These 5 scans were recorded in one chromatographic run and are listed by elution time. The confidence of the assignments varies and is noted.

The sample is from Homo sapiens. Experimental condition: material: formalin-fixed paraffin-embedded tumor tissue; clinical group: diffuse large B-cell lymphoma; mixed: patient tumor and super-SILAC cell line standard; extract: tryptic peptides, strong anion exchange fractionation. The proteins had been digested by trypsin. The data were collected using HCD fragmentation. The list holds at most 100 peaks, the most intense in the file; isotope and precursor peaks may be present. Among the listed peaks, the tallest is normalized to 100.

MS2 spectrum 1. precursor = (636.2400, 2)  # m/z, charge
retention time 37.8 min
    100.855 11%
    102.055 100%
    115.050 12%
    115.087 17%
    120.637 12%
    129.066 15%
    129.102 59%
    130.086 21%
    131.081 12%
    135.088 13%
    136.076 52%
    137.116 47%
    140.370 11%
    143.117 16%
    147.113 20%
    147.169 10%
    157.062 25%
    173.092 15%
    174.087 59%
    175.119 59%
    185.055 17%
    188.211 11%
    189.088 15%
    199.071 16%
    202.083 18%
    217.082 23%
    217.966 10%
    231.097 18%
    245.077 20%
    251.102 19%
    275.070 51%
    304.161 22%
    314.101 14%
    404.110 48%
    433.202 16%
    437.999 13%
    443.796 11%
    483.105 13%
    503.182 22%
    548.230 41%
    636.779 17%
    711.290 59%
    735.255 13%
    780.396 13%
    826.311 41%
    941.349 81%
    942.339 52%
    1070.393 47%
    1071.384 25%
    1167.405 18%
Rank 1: NSQ[+0.9840]DDYDEER
Chance of being right: 98%
Identified fragments: 102.055 (imm(E)); 136.076 (imm(Y)); 174.087 (a2); 175.119 (y1); 185.055 (b2-NH3); 202.083 (b2); 304.161 (y2); 314.101 (b3-NH3); 433.202 (y3); 548.230 (y4); 711.290 (y5); 826.311 (y6); 941.349 (y7); 1070.393 (y8)

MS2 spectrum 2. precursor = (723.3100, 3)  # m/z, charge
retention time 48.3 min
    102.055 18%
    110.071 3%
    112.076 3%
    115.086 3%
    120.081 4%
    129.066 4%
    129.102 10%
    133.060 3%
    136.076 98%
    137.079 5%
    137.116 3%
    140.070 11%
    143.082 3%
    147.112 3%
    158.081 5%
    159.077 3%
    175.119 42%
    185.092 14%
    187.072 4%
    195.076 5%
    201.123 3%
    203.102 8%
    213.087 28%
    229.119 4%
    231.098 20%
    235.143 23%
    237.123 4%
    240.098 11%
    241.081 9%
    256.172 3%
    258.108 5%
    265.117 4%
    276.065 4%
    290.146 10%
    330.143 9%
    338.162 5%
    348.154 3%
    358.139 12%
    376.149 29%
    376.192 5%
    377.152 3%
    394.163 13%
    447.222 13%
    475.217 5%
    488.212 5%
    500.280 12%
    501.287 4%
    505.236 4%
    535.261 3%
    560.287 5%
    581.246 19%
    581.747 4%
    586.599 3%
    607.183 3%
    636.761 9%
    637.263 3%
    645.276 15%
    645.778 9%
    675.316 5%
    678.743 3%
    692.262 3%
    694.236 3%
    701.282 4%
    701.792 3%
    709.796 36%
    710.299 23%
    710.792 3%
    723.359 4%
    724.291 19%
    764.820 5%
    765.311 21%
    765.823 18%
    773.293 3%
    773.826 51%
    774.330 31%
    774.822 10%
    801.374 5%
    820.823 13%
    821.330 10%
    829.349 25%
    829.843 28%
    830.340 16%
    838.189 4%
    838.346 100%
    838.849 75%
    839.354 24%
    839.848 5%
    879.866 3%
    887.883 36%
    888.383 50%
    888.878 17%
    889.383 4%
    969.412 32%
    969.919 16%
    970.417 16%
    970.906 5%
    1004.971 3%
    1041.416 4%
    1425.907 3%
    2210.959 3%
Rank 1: ETYVEQEQGENAN[+0.9840]DRNDR
Chance of being right: 85%
Competing matches: ETYVEQEQGEN[+0.9840]ANDRNDR (confidence 10%)
Identified fragments, taking the likeliest candidate: 102.055 (a1); 136.076 (imm(Y)); 137.079 (imm(Y)+i); 159.077 (int. GE-CO); 175.119 (y1); 187.072 (int. GE); 201.123 (int. VE-CO); 203.102 (a2); 213.087 (b2-H2O); 229.119 (int. VE); 231.098 (b2); 237.123 (int. TY-CO); 240.098 (int. EQ-H2O); 258.108 (int. EQ); 265.117 (int. TY); 290.146 (y2); 338.162 (y5^2); 376.149 (b3-H2O); 377.152 (b3-H2O+i); 394.163 (b3); 475.217 (b4-H2O); 488.212 (y8^2); 560.287 (y4); 581.246 (y10^2); 581.747 (y10^2+i); 636.761 (y11-NH3^2); 637.263 (y11-NH3^2+i); 645.276 (y11^2); 645.778 (y11^2+i); 675.316 (y5); 701.282 (y12-NH3^2); 709.796 (y12^2); 710.299 (y12^2+i); 764.820 (y13-H2O^2); 765.311 (y13-NH3^2); 773.826 (y13^2); 774.330 (y13^2+i); 829.349 (y14-H2O^2); 829.843 (y14-NH3^2); 830.340 (y14-NH3^2+i); 838.346 (y14^2); 838.849 (y14^2+i); 839.354 (y14^2+2i); 839.848 (y14^2+3i); 887.883 (y15^2); 888.383 (y15^2+i); 888.878 (y15^2+2i); 889.383 (y15^2+3i); 969.412 (y16^2); 969.919 (y16^2+i); 970.417 (y16^2+2i)

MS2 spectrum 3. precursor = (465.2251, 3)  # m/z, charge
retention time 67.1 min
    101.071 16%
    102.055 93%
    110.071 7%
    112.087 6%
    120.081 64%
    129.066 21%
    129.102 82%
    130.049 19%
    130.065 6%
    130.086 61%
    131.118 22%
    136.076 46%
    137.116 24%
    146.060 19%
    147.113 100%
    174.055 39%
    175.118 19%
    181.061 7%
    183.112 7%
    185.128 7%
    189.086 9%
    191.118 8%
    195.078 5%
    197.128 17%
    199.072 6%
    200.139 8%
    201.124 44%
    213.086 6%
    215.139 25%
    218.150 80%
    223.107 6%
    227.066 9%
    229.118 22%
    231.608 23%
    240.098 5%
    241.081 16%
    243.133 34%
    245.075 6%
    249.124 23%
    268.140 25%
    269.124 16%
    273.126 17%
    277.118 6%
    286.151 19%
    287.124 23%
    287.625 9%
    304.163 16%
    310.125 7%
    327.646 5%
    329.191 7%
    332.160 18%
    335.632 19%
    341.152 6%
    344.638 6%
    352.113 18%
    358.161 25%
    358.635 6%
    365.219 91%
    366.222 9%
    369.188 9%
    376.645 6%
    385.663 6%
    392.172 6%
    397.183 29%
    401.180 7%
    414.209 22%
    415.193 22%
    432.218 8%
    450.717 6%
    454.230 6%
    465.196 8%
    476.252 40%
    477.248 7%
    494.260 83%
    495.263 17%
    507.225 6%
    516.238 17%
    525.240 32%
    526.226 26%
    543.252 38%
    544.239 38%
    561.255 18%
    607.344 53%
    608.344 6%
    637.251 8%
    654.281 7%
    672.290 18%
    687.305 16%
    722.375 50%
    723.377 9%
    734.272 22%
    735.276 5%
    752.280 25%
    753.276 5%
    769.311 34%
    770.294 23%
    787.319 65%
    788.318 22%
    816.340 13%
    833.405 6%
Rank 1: EREQQ[+0.9840]DLEFAK
Chance of being right: 85%
Competing matches: EREQ[+0.9840]QDLEFAK (confidence 15%)
Identified fragments, taking the likeliest candidate: 101.071 (imm(Q)); 102.055 (a1); 112.087 (imm(R-NH3)); 120.081 (imm(F)); 129.102 (y1-H2O); 130.086 (y1-NH3); 147.113 (y1); 183.112 (y3^2); 200.139 (y2-H2O); 201.124 (y2-NH3); 215.139 (int. LE-CO); 218.150 (y2); 229.118 (int. DL); 243.133 (int. LE); 245.075 (int. Q[+0.9840]D); 249.124 (int. EF-CO); 268.140 (b2-H2O); 269.124 (b2-NH3); 277.118 (int. EF); 286.151 (b2); 327.646 (b5-H2O^2); 358.161 (int. Q[+0.9840]DL); 365.219 (y3); 366.222 (y3+i); 397.183 (b3-H2O); 414.209 (int. REQ); 415.193 (b3); 476.252 (y4-H2O); 494.260 (y4); 495.263 (y4+i); 525.240 (b4-H2O); 526.226 (b4-NH3); 543.252 (b4); 607.344 (y5); 608.344 (y5+i); 654.281 (b5-H2O); 672.290 (b5); 722.375 (y6); 723.377 (y6+i); 769.311 (b6-H2O); 770.294 (b6-NH3); 787.319 (b6); 788.318 (b6+i); 833.405 (y7-H2O)

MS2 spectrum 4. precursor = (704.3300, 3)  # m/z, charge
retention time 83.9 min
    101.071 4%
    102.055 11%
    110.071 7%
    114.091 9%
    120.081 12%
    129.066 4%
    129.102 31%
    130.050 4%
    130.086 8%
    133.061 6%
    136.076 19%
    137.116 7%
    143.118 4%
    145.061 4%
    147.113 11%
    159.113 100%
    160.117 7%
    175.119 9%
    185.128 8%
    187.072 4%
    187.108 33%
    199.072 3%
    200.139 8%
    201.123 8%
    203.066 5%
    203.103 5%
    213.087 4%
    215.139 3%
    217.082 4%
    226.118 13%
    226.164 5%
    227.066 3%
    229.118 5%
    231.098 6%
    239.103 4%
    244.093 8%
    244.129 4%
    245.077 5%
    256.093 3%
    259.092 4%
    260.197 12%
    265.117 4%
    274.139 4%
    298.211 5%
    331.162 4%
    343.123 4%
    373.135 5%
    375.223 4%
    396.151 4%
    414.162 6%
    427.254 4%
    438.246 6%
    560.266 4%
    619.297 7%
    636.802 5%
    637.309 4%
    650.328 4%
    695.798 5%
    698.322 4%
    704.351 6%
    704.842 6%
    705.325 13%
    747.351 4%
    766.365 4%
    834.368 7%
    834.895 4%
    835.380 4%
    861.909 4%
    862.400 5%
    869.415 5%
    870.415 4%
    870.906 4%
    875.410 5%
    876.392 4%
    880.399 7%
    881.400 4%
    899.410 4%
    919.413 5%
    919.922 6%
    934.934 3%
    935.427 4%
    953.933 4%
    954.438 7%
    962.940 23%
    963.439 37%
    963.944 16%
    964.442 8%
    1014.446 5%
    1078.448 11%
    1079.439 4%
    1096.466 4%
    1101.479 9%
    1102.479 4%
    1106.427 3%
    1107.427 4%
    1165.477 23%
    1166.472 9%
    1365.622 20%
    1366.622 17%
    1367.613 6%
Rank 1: SVSN[+0.9840]GTAKPATSENFDEDLK
Chance of being right: 99%
Identified fragments: 102.055 (imm(E)); 120.081 (imm(F)); 129.102 (y1-H2O); 130.086 (y1-NH3); 147.113 (y1); 159.113 (a2); 160.117 (a2+i); 187.108 (b2); 260.197 (y2); 274.139 (b3); 375.223 (y3); 619.297 (y5); 698.322 (prec-H2O^3); 747.351 (y13^2); 766.365 (y6); 861.909 (y16^2); 862.400 (y7-H2O); 880.399 (y7); 881.400 (y7+i); 919.413 (y17^2); 919.922 (y17^2+i); 953.933 (y18-H2O^2); 954.438 (y18-NH3^2); 962.940 (y18^2); 963.439 (y18^2+i); 963.944 (y18^2+2i); 964.442 (y18^2+3i); 1078.448 (y9-H2O); 1096.466 (y9); 1365.622 (y12); 1366.622 (y12+i)

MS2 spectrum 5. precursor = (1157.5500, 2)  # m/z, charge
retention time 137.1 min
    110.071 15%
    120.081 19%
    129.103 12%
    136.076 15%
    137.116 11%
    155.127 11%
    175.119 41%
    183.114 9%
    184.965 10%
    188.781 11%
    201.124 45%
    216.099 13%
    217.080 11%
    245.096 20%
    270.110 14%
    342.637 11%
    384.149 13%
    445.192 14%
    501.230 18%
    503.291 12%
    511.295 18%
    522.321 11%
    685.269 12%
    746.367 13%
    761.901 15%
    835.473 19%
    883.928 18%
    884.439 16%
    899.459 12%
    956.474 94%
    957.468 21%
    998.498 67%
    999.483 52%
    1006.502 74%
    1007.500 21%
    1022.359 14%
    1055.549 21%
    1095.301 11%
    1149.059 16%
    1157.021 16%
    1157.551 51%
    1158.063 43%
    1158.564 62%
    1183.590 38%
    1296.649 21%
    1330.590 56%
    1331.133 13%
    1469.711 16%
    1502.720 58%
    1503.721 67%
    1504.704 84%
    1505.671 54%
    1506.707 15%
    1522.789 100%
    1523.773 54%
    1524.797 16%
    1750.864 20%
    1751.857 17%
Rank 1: LSMDTPM[+15.9949]PELQVGPQEQELR
Chance of being right: 65%
Competing matches: LSM[+15.9949]DTPMPELQVGPQEQELR (confidence 25%)
Identified fragments, taking the likeliest candidate: 175.119 (y1); 183.114 (b2-H2O); 201.124 (b2); 761.901 (y13^2); 899.459 (y7); 956.474 (y8); 1055.549 (y9); 1157.551 (prec^2); 1522.789 (y13)